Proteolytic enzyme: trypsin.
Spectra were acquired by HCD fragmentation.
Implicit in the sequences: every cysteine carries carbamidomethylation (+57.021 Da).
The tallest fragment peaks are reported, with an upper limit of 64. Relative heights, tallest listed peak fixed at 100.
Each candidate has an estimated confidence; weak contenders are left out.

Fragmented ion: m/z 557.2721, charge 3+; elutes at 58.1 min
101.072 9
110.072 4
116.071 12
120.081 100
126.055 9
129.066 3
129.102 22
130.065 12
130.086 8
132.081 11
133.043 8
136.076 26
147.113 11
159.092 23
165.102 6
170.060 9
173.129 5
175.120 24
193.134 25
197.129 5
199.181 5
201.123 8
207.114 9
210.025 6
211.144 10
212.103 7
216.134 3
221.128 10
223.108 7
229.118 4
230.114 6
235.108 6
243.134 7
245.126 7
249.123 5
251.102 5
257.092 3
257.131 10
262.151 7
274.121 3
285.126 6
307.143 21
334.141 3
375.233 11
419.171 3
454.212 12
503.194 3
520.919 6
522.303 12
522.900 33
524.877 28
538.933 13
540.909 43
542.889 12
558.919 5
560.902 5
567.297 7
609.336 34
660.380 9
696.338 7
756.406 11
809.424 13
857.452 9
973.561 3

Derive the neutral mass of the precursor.
Subtract 1.00728 from the m/z and multiply the result by 3: 1668.794 Da.

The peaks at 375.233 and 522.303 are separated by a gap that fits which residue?
They sit 147.070 apart, and that matches phenylalanine (F) (residue mass 147.068).

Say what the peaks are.
101.072	immonium Q
120.081	immonium F
136.076	immonium Y
159.092	immonium W
175.120	y1+
245.126	y2-NH3+
262.151	y2+
274.121	b2+
375.233	y3+
419.171	b3-H2O+
522.303	y4+
609.336	y5+
756.406	y6+
857.452	y7+

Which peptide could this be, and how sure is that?
WSYTFQTFSFLSR, very strong, 99%